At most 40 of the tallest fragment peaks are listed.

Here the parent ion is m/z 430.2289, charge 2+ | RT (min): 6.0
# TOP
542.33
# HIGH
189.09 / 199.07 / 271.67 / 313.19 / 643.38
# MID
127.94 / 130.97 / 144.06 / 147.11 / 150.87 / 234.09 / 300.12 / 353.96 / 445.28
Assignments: 147.11 -> y1, 445.28 -> y4, 542.33 -> y5, 271.67 -> y5^2, 643.38 -> y6, 313.19 -> y6-H2O^2, 199.07 -> b2-H2O, 300.12 -> b3-H2O, 189.09 -> a2
ID: DTTPGQIK
Confidence: 0.98
Chemical formula: C36H62N10O14 | Monoisotopic mass: 858.4447 Da | Bond coverage: 4 of 7 | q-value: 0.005 | Protein's organism: Eubacterium maltosivorans | Neutral mass: 858.443 Da

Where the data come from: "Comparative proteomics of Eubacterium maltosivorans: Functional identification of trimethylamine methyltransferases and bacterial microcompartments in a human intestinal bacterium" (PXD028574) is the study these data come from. Taxon: Eubacterium maltosivorans. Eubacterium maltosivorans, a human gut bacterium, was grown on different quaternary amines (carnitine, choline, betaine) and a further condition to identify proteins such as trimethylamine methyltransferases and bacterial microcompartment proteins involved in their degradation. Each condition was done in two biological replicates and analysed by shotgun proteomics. The sample: material: cells; medium: basal medium with 2.5 g/L peptone and 2.5 g/L yeast extract; treatment: choline; dose: 20 mM; time: late exponential phase. The digesting enzyme was trypsin. Instrument: Orbitrap Exploris 480 (fragmentation by HCD).